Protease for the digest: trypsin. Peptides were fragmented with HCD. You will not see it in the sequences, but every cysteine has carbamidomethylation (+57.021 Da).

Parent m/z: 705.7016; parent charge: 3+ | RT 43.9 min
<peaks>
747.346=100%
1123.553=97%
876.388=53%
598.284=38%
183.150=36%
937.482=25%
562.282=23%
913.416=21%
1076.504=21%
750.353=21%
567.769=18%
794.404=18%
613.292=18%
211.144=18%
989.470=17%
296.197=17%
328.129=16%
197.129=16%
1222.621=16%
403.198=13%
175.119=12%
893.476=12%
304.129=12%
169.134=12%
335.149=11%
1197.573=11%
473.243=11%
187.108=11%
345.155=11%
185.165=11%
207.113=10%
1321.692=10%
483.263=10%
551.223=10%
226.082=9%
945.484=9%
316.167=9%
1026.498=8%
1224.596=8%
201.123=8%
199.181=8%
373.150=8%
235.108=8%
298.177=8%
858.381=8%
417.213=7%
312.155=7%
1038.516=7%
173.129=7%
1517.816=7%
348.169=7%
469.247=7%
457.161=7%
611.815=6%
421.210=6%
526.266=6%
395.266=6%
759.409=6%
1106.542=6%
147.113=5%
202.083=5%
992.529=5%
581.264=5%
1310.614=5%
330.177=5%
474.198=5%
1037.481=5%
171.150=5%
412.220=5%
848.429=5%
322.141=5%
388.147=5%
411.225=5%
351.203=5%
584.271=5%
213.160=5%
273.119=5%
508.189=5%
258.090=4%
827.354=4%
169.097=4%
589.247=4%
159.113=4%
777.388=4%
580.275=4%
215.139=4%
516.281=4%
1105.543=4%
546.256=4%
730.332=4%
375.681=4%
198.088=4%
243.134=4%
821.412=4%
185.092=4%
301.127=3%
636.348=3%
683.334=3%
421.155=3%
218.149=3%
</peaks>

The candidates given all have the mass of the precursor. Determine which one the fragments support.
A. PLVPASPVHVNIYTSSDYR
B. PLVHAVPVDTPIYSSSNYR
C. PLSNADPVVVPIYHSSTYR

C: PLSNADPVVVPIYHSSTYR. Tally of matched b and y ions: 2 for A, 4 for B and 21 for C.

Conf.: 0.99
Marked peaks: y(9) = 1123.553, b(6) = 598.284, a(2) = 183.150, y(9)++ = 562.282, y(7) = 913.416, y(6) = 750.353, b(8) = 794.404, y(5) = 613.292, b(2) = 211.144, internal PVV = 296.197, y(10) = 1222.621, y(1) = 175.119, b(9) = 893.476, y(11) = 1321.692, b(5) = 483.263, y(8) = 1026.498, b(3) = 298.177, internal DPV = 312.155, y(13) = 1517.816, y(10)++ = 611.815, y(4) = 526.266, internal PVVV = 395.266, y(13)++ = 759.409, b(6)-NH3 = 581.264, b(4) = 412.220, internal SNAD = 388.147, internal DPVV = 411.225, internal SNA = 273.119, b(8)-NH3 = 777.388, b(6)-H2O = 580.275, y(9)-H2O = 1105.543, y(6)++ = 375.681